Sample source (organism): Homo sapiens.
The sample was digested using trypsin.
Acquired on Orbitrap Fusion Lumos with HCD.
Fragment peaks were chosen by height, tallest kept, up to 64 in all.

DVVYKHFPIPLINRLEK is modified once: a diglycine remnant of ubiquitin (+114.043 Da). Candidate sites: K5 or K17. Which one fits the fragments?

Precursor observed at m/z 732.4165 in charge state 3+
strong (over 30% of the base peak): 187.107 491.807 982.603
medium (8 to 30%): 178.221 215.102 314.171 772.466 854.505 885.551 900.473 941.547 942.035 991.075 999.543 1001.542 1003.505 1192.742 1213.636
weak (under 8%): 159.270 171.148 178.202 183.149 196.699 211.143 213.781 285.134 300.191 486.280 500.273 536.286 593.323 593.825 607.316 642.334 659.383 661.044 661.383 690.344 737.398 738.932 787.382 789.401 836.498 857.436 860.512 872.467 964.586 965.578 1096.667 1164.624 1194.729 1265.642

The site turns out to be K5: DVVYK(gg)HFPIPLINRLEK. What is seen for y8++ at 491.807, y8+ at 982.603 and y10+ at 1192.742 fits K5 and does not fit K17.

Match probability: 99%
Fragment ions: 982.603 -> y8+, 187.107 -> a2+, 491.807 -> y8++, 215.102 -> b2+, 1192.742 -> y10+, 1213.636 -> b9+, 1003.505 -> b7+, 772.466 -> y6+, 314.171 -> b3+, 991.075 -> y15++, 941.547 -> y14++, 885.551 -> y7+, 183.149 -> internal PI-CO, 659.383 -> y5+, 285.134 -> internal HF, 965.578 -> y8-NH3+, 211.143 -> internal PI, 738.932 -> y12++, 642.334 -> internal VYK(gg)H, 964.586 -> y8-H2O+, 607.316 -> b9++